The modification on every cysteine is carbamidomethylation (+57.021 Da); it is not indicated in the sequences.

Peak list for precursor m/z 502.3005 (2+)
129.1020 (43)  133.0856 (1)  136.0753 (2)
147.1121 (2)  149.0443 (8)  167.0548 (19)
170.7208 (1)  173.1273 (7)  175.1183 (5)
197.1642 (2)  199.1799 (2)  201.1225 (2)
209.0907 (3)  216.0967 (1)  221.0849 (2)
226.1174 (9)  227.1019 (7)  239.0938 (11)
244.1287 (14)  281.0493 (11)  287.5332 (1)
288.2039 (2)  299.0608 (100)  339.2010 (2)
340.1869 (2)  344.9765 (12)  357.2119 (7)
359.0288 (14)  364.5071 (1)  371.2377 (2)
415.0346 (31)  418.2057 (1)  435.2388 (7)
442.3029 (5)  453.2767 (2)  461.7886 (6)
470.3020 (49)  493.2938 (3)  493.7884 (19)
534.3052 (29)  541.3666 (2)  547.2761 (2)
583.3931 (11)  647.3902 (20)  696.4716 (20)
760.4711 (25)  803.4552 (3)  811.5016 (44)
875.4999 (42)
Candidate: KDLIVM[Oxidation]LR
Estimated confidence: 99%
PTMs: oxidation on M6; Formula: C44H82N12O12S; Calculated mass: 1002.5896 Da; Neutral mass: 1002.586 Da; Stretches of unproven order: none
Peak identities: {"175.12": "y1", "288.20": "y2", "435.24": "y3", "534.31": "y4", "647.39": "y5", "760.47": "y6", "875.50": "y7", "244.13": "b2", "357.21": "b3", "470.30": "b4", "371.24": "y3-64", "418.21": "y3-17", "583.39": "y5-64", "696.47": "y6-64", "811.50": "y7-64", "226.12": "b2-18", "227.10": "b2-17", "339.20": "b3-18", "340.19": "b3-17", "442.30": "a4", "493.29": "p-18^2", "493.79": "p-17^2"}

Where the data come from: The sample was prepared from Homo sapiens. The peptides result from digestion with trypsin. The experiment used HCD for fragmentation.